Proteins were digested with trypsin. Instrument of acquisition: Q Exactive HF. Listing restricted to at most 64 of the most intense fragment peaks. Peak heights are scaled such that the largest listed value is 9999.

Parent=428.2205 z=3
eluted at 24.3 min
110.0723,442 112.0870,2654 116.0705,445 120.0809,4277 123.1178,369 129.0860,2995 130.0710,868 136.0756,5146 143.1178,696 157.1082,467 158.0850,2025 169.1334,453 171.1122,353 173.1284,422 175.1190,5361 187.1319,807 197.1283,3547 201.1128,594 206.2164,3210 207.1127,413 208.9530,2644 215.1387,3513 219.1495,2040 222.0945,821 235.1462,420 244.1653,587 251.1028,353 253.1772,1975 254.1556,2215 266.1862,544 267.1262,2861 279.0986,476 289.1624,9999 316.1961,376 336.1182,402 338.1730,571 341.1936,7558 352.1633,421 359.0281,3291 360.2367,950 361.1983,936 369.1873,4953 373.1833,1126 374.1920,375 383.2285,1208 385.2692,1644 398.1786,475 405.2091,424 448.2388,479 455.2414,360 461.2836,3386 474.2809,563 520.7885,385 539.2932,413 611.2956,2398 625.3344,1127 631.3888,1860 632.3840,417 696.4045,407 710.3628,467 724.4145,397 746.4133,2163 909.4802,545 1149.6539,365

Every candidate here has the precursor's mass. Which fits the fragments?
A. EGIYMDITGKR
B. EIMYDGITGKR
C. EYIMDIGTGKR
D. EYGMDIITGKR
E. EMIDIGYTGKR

Option B. A count of matched b and y ions gives 3 for A, 8 for B, 6 for C, 3 for D and 6 for E.

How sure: firm
Identified fragments: [(112.0870, "imm R-NH3"), (136.0756, "imm Y"), (157.1082, "y1-H2O"), (175.1190, "y1"), (215.1387, "a2"), (316.1961, "y6²⁺"), (336.1182, "int YDG"), (360.2367, "y3"), (455.2414, "y8²⁺"), (461.2836, "y4"), (631.3888, "y6"), (746.4133, "y7"), (909.4802, "y8")]